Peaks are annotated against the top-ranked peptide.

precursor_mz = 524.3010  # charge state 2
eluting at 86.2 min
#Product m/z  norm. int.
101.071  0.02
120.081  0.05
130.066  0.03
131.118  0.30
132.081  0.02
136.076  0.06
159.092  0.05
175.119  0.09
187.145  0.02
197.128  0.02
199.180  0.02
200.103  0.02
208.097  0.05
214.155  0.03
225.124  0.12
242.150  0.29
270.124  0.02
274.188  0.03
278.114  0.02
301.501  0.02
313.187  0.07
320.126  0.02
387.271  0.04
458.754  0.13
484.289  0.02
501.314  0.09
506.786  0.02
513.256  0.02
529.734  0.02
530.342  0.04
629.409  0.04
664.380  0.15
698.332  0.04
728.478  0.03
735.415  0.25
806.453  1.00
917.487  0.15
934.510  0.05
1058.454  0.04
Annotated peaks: 175.119 = y1 +R | 274.188 = y2 +V | 387.271 = y3 +L | 501.314 = y4 +N | 664.380 = y5 +Y | 735.415 = y6 +A | 806.453 = y7 +A | 934.510 = y8 +Q | 242.150 = b2 +LQ | 313.187 = b3 +A | 484.289 = y4-NH3 | 917.487 = y8-NH3 | 225.124 = b2-NH3 | 214.155 = a2 | 200.103 = internal QA | 278.114 = internal YN | 101.071 = immonium Q | 136.076 = immonium Y
Assignment: LQAAYNLVR [99%]
Modifications: none
Theoretical neutral mass: 1046.5873 Da
Backbone bonds with an ion: 8 of 8
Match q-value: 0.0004
Neutral mass: 1046.587 Da
Residues the ladder does not order: none

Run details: Sample conditions: organism: Gallus gallus; fraction: high-pH fraction 7. Digested with trypsin. Setup: Q Exactive, HCD.